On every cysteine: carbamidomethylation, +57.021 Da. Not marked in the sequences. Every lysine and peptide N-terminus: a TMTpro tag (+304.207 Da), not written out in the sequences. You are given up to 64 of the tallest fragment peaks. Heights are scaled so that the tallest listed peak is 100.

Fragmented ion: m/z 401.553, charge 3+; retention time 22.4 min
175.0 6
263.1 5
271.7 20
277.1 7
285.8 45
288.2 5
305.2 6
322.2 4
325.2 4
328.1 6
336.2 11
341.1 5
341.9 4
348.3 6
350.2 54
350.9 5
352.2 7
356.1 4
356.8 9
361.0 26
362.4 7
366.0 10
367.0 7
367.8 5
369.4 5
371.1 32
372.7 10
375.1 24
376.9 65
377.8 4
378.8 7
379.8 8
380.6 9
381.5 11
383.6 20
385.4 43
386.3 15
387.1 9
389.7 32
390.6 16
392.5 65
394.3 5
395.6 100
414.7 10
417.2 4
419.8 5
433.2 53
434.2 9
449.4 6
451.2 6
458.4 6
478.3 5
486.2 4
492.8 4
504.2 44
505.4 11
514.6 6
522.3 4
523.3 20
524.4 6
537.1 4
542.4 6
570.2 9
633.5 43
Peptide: QHEESIR (prob. 70%); else QHEESLR (prob. 25%)
These differ only by I and L, which have the same mass.
Precursor neutral mass: 1201.637 Da
Peak labels for the leading candidate:
m/z 175.0: y(1)
m/z 285.8: b(2)^2+
m/z 350.2: b(3)^2+
m/z 375.1: y(3)
m/z 385.4: y(6)^2+
m/z 395.6: prec-18^3+
m/z 414.7: b(4)^2+
m/z 433.2: b(1)
m/z 434.2: b(1) iso1
m/z 504.2: y(4)
m/z 570.2: b(2)

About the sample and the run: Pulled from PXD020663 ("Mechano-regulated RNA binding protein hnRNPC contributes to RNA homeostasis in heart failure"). Source species: Homo sapiens. Proteins were proteolysed with trypsin. Mass spectrometer: Orbitrap Fusion Lumos. Fragmentation method: CID. Fragment masses are of low resolution, good to about 0.5 m/z.